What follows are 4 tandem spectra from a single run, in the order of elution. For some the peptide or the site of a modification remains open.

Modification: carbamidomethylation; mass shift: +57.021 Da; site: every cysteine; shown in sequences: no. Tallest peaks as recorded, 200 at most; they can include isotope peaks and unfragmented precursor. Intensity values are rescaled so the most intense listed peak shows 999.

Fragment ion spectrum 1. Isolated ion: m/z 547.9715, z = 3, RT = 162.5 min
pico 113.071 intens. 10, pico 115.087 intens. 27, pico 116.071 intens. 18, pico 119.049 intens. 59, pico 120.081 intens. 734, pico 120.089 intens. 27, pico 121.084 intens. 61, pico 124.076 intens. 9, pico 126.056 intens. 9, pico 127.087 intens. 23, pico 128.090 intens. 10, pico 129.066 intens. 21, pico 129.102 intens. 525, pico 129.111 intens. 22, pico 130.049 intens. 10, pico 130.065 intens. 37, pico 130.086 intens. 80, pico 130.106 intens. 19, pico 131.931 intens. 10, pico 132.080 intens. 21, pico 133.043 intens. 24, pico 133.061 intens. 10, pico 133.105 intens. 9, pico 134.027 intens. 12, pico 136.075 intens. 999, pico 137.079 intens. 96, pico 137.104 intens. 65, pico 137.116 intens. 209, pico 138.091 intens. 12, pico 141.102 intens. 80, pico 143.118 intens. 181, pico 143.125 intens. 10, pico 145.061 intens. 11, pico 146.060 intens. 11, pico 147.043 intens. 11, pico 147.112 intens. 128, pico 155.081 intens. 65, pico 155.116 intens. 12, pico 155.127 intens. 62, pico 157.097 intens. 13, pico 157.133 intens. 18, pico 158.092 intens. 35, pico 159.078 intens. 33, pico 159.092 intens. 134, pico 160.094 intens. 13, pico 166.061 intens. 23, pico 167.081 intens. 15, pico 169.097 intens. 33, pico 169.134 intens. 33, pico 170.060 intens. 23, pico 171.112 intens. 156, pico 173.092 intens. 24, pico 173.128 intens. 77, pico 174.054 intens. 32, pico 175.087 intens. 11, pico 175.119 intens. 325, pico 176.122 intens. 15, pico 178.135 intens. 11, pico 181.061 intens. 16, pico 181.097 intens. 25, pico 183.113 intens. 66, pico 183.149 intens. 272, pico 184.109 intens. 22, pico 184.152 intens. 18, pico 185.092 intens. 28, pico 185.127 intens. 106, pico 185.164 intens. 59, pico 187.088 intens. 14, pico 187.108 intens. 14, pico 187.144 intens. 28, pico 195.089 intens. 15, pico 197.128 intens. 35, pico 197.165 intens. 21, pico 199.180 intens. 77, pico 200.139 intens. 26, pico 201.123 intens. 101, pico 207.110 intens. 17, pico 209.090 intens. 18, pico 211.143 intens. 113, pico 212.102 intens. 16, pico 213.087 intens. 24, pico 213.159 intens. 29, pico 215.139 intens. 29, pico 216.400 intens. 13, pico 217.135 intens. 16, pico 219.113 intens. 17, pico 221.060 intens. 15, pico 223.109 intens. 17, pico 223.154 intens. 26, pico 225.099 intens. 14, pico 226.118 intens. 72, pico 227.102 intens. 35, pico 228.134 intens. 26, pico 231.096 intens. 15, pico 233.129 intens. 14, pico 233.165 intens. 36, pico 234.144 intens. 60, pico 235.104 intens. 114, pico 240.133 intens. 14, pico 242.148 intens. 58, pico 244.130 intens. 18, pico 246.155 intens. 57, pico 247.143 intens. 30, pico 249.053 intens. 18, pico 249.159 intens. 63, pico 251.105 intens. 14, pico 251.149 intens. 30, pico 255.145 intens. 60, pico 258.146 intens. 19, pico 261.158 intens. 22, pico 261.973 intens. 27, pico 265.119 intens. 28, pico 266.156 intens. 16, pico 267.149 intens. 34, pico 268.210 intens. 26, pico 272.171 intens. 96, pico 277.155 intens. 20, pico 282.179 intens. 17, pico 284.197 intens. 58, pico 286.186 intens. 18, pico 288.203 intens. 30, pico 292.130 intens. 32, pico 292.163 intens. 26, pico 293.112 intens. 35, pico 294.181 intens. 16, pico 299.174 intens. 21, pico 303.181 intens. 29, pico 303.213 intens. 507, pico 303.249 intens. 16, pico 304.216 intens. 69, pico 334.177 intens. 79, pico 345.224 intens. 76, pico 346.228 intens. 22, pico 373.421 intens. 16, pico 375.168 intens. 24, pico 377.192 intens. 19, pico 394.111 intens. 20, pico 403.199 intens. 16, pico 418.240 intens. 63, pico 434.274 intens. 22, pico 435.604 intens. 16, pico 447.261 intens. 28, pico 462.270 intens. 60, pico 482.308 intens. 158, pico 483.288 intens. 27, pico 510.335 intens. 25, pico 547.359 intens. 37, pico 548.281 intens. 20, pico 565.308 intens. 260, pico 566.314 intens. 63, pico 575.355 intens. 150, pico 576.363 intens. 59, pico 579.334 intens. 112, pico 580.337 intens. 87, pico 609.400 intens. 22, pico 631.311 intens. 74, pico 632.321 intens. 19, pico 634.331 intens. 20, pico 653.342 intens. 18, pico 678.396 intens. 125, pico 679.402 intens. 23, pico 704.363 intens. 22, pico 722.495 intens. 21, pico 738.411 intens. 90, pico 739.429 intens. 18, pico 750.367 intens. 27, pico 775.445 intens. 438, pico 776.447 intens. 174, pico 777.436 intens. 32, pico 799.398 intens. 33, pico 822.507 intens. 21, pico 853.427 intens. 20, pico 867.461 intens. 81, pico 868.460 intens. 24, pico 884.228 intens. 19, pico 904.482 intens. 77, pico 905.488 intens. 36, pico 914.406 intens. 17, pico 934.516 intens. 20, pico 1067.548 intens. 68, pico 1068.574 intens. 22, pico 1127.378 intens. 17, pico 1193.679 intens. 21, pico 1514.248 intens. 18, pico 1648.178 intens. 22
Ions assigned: y1 175.119, y2 303.213, y3 418.240, y4 565.308, y5 678.396, y6 775.445, y7 904.482, y8 1067.548, b2 292.163, b4 462.270, b5 575.355, b6 738.411, b7 867.461, y1-NH3 158.092, y2-NH3 286.186, a4 434.274, a5 547.359, internal-AV-CO 143.118, internal-AV 171.112, internal-PL-CO 183.149, internal-VL-CO 185.164, internal-PL 211.143, internal-VL 213.159, internal-Q(deam)P 227.102, internal-LF-CO 233.165, internal-DK 244.130, internal-LY-CO 249.159, internal-LF 261.158, internal-YQ(deam)-CO 265.119, internal-LY 277.155, internal-AVL 284.197, internal-YQ(deam) 293.112, internal-YAV 334.177, internal-YAVL 447.261, imm F 120.081, imm Y 136.075, imm F M+1 121.084, imm Y M+1 137.079, y1 M+1 176.122, internal-PL-CO M+1 184.152, y2 M+1 304.216, y4 M+1 566.314, b5 M+1 576.363, y5 M+1 679.402, y6 M+1 776.447, b7 M+1 868.460, y7 M+1 905.488
ID: KYAVLYQ(deam)PLFDKR
Match confidence: firm
Modified residues: deamidation on Q7; Error: +0.0 ppm; Backbone bonds with an ion: 10 of 12; Measured neutral mass: 1640.893 Da

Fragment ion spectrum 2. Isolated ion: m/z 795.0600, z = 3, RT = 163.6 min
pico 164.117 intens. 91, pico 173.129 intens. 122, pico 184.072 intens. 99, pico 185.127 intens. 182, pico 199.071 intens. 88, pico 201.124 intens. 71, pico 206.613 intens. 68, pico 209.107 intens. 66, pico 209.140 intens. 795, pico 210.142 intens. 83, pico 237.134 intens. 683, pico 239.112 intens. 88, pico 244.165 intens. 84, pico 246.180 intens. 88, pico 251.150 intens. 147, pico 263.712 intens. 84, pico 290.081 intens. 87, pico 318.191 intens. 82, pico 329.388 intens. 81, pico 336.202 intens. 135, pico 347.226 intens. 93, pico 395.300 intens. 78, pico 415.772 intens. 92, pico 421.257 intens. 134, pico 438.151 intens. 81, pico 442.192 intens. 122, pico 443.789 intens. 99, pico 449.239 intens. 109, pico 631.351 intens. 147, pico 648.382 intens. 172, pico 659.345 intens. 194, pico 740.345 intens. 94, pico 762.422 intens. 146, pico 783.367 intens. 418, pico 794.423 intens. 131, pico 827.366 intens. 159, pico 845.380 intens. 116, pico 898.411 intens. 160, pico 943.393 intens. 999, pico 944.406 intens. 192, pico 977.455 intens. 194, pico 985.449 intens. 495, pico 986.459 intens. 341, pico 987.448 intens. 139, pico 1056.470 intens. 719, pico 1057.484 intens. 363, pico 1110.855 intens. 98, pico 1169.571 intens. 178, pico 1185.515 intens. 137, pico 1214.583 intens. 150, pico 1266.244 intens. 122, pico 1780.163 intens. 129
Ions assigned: y2 246.180, y3 347.226, y6 740.345, y7 827.366, y8 898.411, y9 985.449, y10 1056.470, y11 1169.571, b2 237.134, b3 336.202, b5 659.345, b10 1214.583, b3-H2O 318.191, a2 209.140, internal-TV-CO 173.129, internal-LA 185.127, internal-TV 201.124, a2 M+1 210.142, y9 M+1 986.459
ID: HVVWHPSQ(deam)ELLASASYDDTVK
Match confidence: fair
Not ruled out: HVVWHPSQELLASASYDDTVK selected as M+1 [speculative]
Measured neutral mass: 2382.158 Da

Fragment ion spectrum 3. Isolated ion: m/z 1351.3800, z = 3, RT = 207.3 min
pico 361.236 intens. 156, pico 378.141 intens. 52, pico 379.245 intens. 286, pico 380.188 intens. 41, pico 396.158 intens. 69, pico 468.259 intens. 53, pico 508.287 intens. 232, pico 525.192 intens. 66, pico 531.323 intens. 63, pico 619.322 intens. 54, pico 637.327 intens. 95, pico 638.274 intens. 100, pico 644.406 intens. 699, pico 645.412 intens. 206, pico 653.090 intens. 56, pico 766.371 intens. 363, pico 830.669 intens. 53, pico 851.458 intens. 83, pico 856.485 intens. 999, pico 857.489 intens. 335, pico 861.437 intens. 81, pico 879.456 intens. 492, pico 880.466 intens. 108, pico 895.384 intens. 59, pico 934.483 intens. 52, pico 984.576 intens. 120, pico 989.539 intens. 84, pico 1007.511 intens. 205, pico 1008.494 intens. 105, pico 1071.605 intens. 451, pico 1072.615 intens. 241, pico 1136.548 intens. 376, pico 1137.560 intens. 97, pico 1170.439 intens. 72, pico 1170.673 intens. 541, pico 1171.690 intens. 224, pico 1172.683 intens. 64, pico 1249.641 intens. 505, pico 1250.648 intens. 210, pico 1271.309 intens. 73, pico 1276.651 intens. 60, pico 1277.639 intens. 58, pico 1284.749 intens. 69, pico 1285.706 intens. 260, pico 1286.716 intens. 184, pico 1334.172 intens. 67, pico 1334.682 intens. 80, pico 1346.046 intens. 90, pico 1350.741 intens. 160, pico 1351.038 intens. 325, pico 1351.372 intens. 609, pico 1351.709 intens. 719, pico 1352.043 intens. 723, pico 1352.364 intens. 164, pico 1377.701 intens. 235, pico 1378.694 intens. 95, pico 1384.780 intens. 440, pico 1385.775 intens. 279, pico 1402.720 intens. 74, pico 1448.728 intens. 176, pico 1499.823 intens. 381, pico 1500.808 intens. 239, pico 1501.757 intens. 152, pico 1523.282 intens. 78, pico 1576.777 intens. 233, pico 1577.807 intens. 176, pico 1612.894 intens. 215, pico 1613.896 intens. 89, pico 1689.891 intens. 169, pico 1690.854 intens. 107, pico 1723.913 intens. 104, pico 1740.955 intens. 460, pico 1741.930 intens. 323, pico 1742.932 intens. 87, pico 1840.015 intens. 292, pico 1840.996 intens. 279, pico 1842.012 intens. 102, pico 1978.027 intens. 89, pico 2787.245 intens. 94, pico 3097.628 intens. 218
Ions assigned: y5 531.323, y6 644.406, y8 856.485, y9 984.576, y10 1071.605, y11 1170.673, y12 1285.706, y13 1384.780, y14 1499.823, y15 1612.894, y16 1740.955, y17 1840.015, b3 379.245, b4 508.287, b5 637.327, b6 766.371, b7 879.456, b8 1007.511, b9 1136.548, b10 1249.641, b11 1377.701, b12 1448.728, b13 1576.777, b14 1689.891, b21²⁺ 1276.651, b22²⁺ 1334.172, y16-NH3 1723.913, y28-H2O²⁺ 1577.807, b3-H2O 361.236, b5-H2O 619.322, b7-H2O 861.437, a7 851.458, prec³⁺ 1351.038, internal-HEEE 525.192, y6 M+1 645.412, y8 M+1 857.489, b7 M+1 880.466, y10 M+1 1072.615, b9 M+1 1137.560, b10 M+1 1250.648, y12 M+1 1286.716, b22²⁺ M+1 1334.682, prec³⁺ M+1 1351.372, prec³⁺ M+2 1351.709, prec³⁺ M+3 1352.043, b11 M+1 1378.694, y13 M+1 1385.775, y15 M+1 1613.896
ID: KLHEEEIQELQAQIQEQHVQIDVDVSKPDLTAALR selected as M+1
Match confidence: good
Modified residues: none; Backbone bonds with an ion: 24 of 34; Measured neutral mass: 4051.118 Da (M+1 peak)

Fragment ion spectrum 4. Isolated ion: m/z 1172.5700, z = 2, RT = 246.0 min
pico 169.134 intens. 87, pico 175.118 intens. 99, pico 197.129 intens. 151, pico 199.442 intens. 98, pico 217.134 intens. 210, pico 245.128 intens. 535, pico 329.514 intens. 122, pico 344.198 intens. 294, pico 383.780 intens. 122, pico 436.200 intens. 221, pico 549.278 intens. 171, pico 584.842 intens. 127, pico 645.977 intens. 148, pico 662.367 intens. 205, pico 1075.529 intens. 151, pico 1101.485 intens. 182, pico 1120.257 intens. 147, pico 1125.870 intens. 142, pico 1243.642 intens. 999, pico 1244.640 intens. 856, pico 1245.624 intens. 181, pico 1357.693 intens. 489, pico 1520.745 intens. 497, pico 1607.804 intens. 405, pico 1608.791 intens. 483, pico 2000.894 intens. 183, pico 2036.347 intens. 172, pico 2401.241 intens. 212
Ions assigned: y1 175.118, y3 436.200, y4 549.278, y5 662.367, y11 1243.642, y12 1357.693, y13 1520.745, y14 1607.804, b2 245.128, b3 344.198, a2 217.134, internal-PV-CO 169.134, internal-PV 197.129, y11 M+1 1244.640
ID: FPVFNMSYNPAENAVLLCTR selected as M+1
Match confidence: good
Modified residues: only the fixed ones; Backbone bonds with an ion: 10 of 19; Measured neutral mass: 2343.125 Da (M+1 peak)

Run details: Sample: Homo sapiens. Sample details: method: SILAC spike-in standard, Q Exactive LC-MS/MS. Enzyme used for proteolysis: trypsin. How were the ions fragmented? By HCD.